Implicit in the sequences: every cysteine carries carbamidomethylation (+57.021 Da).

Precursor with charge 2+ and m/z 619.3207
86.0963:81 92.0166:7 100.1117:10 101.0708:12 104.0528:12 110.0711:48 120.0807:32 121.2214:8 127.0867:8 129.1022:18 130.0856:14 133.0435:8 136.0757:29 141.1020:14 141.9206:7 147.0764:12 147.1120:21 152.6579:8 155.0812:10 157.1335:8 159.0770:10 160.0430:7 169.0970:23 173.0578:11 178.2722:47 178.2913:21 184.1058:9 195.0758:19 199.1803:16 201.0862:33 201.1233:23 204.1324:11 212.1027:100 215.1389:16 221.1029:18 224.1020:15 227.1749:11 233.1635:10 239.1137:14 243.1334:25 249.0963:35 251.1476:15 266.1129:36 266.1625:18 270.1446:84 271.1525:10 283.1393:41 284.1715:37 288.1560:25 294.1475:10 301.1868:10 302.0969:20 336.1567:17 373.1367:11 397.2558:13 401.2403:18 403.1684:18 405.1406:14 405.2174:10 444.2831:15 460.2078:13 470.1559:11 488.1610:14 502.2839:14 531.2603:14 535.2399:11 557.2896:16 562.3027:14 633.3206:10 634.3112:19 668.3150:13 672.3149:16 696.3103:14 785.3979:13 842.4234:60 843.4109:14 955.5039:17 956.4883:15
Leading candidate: NPALGIDCLHK
Assignment confidence: 99%
Close rivals: none
Formula: C53H88N16O16S
Calculated mass: 1236.6285 Da
Precursor error: -1.3 ppm
Matched intensity: 38%
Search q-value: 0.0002
From protein: T-complex protein 1 subunit epsilon (CCT5, P48643)
Residues: 486-496
Neutral mass: 1236.627 Da
Cleavage: one end was not made by the enzyme
Residues whose order the peaks leave open: none
Peak identities: b2 (212.1027), immonium L/I (86.0963), y7 (842.4234), immonium H (110.0711), b3 (283.1393), y2 (284.1715), b3-NH3 (266.1129), y1 (147.1120), b2-NH3 (195.0758), y1-H2O (129.1022), y2-H2O (266.1625), y8 (955.5039), y5 (672.3149), y4 (557.2896), y10++ (562.3027), y1-NH3 (130.0856), y3 (397.2558), y6 (785.3979), a2 (184.1058), immonium C(cam) (133.0435)

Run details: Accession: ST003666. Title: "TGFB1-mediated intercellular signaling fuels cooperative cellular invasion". This one is from Homo sapiens. Recorded for this sample: material: conditioned medium; strain: leader subpopulation. Protease used: trypsin. Spectra from Thermo Orbitrap Fusion Lumos Tribrid, fragmentation method HCD.